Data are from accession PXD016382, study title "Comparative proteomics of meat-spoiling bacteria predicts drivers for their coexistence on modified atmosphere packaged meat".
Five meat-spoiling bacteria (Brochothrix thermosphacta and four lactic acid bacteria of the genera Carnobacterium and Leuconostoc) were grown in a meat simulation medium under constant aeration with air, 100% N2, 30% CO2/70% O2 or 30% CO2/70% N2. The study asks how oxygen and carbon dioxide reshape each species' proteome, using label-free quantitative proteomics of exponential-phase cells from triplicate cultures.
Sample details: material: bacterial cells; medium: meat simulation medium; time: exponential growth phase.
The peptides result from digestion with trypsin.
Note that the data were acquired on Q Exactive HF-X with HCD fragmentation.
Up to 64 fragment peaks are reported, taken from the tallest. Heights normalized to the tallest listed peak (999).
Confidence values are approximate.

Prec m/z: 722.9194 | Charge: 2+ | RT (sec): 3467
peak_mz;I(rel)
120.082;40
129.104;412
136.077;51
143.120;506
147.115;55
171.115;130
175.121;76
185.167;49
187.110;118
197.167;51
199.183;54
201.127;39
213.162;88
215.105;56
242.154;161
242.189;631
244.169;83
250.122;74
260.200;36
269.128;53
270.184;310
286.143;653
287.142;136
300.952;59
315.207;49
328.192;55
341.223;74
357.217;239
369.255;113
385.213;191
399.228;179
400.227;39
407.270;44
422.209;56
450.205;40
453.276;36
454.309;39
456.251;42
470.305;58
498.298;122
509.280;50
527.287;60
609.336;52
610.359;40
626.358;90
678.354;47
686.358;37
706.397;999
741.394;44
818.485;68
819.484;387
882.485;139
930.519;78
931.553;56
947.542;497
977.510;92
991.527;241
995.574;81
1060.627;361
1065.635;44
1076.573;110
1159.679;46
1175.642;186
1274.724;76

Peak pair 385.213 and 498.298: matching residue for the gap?
Delta = 113.085; match: leucine or isoleucine (L/I) (residue mass 113.084).

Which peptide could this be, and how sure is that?
#1 VADVLQIPAYLSR - 0.99

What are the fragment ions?
706.397 -> y6, 286.143 -> b3, 143.120 -> a2, 947.542 -> y8, 819.484 -> y7, 1060.627 -> y9, 357.217 -> a4, 385.213 -> b4, 399.228 -> int. ADVL, 242.154 -> int. LQ, 171.115 -> b2, 498.298 -> b5, 187.110 -> int. DV-CO, 626.358 -> b6, 213.162 -> int. VL, 930.519 -> y8-NH3, 175.121 -> y1, 1274.724 -> y11, 341.223 -> int. VLQ, 818.485 -> b8-H2O, 470.305 -> a5, 215.105 -> int. DV, 328.192 -> int. DVL, 136.077 -> imm Y, 185.167 -> int. VL-CO, 456.251 -> int. DVLQ, 454.309 -> int. VLQI, 201.127 -> int. LS
Probable co-eluting peptide: ATNYLSAGM(ox)IFLK (2+), giving 147.115 -> y1, 260.200 -> y2, 407.270 -> y3, 450.205 -> b4, 882.485 -> y8, 995.574 -> y9